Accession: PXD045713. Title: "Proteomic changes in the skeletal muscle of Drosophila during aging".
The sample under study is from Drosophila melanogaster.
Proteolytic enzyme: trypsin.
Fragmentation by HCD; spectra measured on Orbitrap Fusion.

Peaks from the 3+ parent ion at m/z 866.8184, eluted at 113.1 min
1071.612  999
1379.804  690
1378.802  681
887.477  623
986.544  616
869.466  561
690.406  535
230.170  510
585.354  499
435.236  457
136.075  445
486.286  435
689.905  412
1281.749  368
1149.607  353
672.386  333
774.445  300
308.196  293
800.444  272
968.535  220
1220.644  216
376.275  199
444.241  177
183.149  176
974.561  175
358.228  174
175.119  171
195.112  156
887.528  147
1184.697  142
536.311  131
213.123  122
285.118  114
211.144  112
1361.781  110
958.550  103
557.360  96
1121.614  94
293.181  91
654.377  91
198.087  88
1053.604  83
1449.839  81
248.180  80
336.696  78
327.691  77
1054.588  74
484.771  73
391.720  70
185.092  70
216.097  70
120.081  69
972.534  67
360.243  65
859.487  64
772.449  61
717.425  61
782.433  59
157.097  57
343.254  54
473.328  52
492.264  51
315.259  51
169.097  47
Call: [+229.1629]-QQVSQSVYAPPLPSIGSTLLQR [99%]
PTMs: a TMT 6/10/11-plex tag on the N-terminus | Chemical formula: C113[13C]4H193N30[15N]O35 | Explained intensity: 86% | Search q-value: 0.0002
Matched peaks: [(1071.612, "y10"), (1379.804, "y13 iso1"), (1378.802, "y13"), (887.477, "b6"), (986.544, "b7"), (869.466, "b6-H2O"), (690.406, "y13 2+ iso1"), (230.170, "whole tag"), (585.354, "b3"), (136.075, "imm Y"), (486.286, "b2"), (689.905, "y13 2+"), (1281.749, "y12"), (1149.607, "b8"), (672.386, "b4"), (774.445, "y7"), (308.196, "internal PPL"), (800.444, "b5"), (968.535, "b7-H2O"), (1220.644, "b9"), (183.149, "internal PL-CO"), (974.561, "y9"), (358.228, "b1"), (175.119, "y1"), (195.112, "internal PP"), (887.528, "y8"), (1184.697, "y11"), (536.311, "y10 2+"), (211.144, "internal PL"), (1361.781, "y13-NH3"), (958.550, "a7"), (557.360, "a3"), (1121.614, "a8"), (654.377, "b4-H2O"), (198.087, "internal SQ-H2O"), (1053.604, "y10-H2O"), (1449.839, "y14"), (1054.588, "y10-NH3"), (185.092, "internal PS"), (216.097, "internal SQ"), (859.487, "a6"), (772.449, "a5"), (717.425, "y6"), (782.433, "b5-H2O"), (157.097, "internal PS-CO"), (169.097, "internal AP")]